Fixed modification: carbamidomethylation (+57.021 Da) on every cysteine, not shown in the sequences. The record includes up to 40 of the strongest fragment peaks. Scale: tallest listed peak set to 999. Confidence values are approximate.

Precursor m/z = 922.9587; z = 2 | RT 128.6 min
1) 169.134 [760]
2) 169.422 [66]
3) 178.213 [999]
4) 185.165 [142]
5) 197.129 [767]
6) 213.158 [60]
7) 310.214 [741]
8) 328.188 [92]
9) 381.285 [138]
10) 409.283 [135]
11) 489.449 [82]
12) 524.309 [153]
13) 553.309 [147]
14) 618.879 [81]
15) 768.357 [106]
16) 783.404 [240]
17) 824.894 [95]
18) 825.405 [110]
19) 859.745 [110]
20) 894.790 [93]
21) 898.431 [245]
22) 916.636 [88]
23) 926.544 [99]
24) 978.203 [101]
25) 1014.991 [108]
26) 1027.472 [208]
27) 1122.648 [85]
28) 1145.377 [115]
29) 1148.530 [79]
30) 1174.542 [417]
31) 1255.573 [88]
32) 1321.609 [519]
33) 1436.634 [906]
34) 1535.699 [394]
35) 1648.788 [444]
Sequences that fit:
1. PVLVDFFEDTESYRK 0.99
PTMs: none
Chemical formula: C85H125N19O27
Monoisotopic mass: 1843.8992 Da
Mass error: +2.0 ppm
Bond coverage: 9 of 14
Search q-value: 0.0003
Fragment ions:
a2: 169.13
b2: 197.13
b3: 310.21
LVD internal: 328.19
a4: 381.29
b4: 409.28
b5: 524.31
y4: 553.31
y12²⁺: 768.36
y6: 783.40
y13²⁺: 824.89
y7: 898.43
y8: 1027.47
y9: 1174.54
y10: 1321.61
y11: 1436.63
y12: 1535.70
y13: 1648.79

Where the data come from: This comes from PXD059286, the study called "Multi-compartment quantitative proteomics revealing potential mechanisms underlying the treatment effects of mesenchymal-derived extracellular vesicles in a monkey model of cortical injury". organism=Macaca mulatta. Conditions of this sample: material: depleted plasma; health: cortical injury of primary motor cortex; time: 14 days after injury (before second infusion). Proteins were digested with trypsin. Instrument: Orbitrap Fusion Lumos (fragmentation by HCD).